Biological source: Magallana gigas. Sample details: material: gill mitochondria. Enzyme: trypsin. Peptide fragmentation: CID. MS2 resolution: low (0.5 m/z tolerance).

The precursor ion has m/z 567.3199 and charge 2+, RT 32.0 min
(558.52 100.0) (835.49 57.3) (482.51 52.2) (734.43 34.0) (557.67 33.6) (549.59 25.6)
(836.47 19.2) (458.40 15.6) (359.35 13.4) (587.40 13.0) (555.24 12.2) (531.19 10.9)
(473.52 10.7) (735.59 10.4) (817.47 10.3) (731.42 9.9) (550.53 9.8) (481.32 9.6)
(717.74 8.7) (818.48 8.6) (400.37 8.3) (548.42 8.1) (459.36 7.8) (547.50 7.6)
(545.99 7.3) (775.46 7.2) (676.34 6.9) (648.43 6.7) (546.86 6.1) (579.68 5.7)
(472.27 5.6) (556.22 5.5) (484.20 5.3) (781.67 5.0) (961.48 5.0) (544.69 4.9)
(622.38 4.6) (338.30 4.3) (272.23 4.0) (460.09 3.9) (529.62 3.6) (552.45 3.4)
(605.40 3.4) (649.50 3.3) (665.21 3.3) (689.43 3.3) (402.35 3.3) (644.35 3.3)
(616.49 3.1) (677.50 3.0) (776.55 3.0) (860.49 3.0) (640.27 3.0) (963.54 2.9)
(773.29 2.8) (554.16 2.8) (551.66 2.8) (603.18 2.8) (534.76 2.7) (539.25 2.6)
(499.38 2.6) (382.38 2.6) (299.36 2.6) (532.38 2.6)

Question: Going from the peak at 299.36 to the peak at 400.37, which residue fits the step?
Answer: The observed gap, 101.01, agrees with the residue mass of threonine (T), 101.05.

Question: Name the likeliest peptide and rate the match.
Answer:
#1 GIKTFEVSPR (confidence 99%)

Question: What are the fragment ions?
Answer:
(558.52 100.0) [precursor-H2O++] (835.49 57.3) [y7] (482.51 52.2) [y8++] (734.43 34.0) [y6] (557.67 33.6) [?] (549.59 25.6) [?]
(836.47 19.2) [y7 isotope] (458.40 15.6) [y4] (359.35 13.4) [y3] (587.40 13.0) [y5] (555.24 12.2) [?] (531.19 10.9) [?]
(473.52 10.7) [y8-H2O++] (735.59 10.4) [y6 isotope] (817.47 10.3) [y7-H2O] (731.42 9.9) [?] (550.53 9.8) [?] (481.32 9.6) [?]
(717.74 8.7) [?] (818.48 8.6) [?] (400.37 8.3) [b4] (548.42 8.1) [?] (459.36 7.8) [?] (547.50 7.6) [b5]
(545.99 7.3) [?] (775.46 7.2) [b7] (676.34 6.9) [?] (648.43 6.7) [a6] (546.86 6.1) [?] (579.68 5.7) [?]
(472.27 5.6) [?] (556.22 5.5) [?] (484.20 5.3) [?] (781.67 5.0) [?] (961.48 5.0) [?] (544.69 4.9) [?]
(622.38 4.6) [?] (338.30 4.3) [?] (272.23 4.0) [y2] (460.09 3.9) [?] (529.62 3.6) [?] (552.45 3.4) [?]
(605.40 3.4) [?] (649.50 3.3) [?] (665.21 3.3) [?] (689.43 3.3) [?] (402.35 3.3) [?] (644.35 3.3) [?]
(616.49 3.1) [?] (677.50 3.0) [?] (776.55 3.0) [b7 isotope] (860.49 3.0) [?] (640.27 3.0) [?] (963.54 2.9) [y8]
(773.29 2.8) [?] (554.16 2.8) [?] (551.66 2.8) [?] (603.18 2.8) [?] (534.76 2.7) [?] (539.25 2.6) [?]
(499.38 2.6) [?] (382.38 2.6) [b4-H2O] (299.36 2.6) [b3] (532.38 2.6) [?]

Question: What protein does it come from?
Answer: Fibropellin-1 (A0A8W8JHD7), residues 1230 to 1239 (shared; other genes: 1).

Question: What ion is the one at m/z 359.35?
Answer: At m/z 359.35 the ion is y3, which denotes the last 3 residues (SPR), charge 1+.